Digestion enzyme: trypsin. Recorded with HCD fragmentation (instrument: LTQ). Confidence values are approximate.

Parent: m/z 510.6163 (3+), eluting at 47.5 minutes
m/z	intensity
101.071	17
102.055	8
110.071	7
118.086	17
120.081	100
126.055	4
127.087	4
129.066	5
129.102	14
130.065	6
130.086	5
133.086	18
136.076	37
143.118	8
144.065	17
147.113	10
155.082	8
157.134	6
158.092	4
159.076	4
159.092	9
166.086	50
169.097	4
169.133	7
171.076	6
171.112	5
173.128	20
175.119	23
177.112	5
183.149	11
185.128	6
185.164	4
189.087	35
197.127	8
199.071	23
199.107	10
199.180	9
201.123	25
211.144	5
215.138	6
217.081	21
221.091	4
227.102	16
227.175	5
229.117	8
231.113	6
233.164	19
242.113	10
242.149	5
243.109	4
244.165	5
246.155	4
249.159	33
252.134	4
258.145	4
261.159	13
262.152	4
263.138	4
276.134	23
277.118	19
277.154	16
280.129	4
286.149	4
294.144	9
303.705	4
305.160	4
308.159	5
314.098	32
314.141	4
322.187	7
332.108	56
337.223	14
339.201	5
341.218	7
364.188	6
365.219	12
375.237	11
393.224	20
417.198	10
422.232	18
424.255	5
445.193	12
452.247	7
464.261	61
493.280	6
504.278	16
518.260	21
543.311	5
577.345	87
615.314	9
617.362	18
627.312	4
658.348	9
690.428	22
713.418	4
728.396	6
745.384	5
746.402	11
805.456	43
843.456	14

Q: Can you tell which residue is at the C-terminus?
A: That is arginine (R).

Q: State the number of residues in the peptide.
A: 15 residues long.

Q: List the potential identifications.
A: FLIAGGGAPEIELSR [confident, 99%]

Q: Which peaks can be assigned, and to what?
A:
ion	m/z
immonium E	102.06
immonium F	120.08
y1-NH3+	158.09
y1+	175.12
a2+	233.16
b2+	261.16
y2+	262.15
y3+	375.24
y7++	422.23
y4+	504.28
y5+	617.36
y6-H2O+	728.40
y6+	746.40
y7+	843.46

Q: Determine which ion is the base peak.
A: The identity of the m/z 120.081 peak is immonium F: the immonium ion of phenylalanine.

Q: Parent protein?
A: T-complex protein 1 subunit delta (CCT4, Q9LV21), residues 417 to 431 (shared; other genes: 1).

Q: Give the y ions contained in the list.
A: y1, y2, y3, y4, y5, y6 and y7.